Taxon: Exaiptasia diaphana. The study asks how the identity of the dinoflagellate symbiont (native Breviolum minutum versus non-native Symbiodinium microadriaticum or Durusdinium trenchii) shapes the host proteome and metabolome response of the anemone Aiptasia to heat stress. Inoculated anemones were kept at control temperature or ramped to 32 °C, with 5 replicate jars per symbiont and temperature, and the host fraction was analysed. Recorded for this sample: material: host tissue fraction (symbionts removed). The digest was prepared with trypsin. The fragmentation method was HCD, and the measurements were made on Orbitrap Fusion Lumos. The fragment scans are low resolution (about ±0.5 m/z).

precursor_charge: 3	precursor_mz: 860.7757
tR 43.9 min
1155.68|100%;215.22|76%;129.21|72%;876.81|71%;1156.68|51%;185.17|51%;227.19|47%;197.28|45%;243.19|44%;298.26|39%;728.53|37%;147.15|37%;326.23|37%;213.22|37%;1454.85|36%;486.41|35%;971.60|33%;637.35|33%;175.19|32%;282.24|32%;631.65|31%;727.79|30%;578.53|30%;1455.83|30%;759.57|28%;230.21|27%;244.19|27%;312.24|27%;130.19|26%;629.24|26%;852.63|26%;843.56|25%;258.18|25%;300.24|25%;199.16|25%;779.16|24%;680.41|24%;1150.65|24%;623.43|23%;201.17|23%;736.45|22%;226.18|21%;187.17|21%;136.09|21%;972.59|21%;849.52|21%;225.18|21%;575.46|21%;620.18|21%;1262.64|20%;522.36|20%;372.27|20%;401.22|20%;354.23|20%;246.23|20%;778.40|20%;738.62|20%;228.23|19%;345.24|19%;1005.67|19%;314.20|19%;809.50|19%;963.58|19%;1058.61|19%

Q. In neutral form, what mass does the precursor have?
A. 2579.305 Da, from (m/z − 1.00728) × 3.

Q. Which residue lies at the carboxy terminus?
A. That is arginine (R).

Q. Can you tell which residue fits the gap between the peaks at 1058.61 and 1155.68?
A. The two peaks differ by 97.07; this matches proline (P), residue mass 97.05.

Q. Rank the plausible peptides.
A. EISSSPEVPVTPTTPSPDALSANKR (very strong)

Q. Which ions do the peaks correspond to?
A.
1155.68: y11
215.22: a2
876.81: y17(2+)
1156.68: y11 M+1
243.19: b2
1454.85: y14
971.60: y9
175.19: y1
727.79: y14(2+)
578.53: y11(2+)
1455.83: y14 M+1
759.57: y7
312.24: b3-18
629.24: y12(2+)
972.59: y9 M+1
225.18: b2-18
575.46: y5
778.40: y15(2+)
1058.61: y10

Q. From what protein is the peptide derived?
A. Rho guanine nucleotide exchange factor 7-like (A0A913YKA7), residues 212 to 236; the same sequence is also encoded elsewhere (other genes: 8).

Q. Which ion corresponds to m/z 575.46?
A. The ion at m/z 575.46 is y5, corresponding to the last 5 residues (SANKR), charge 1+.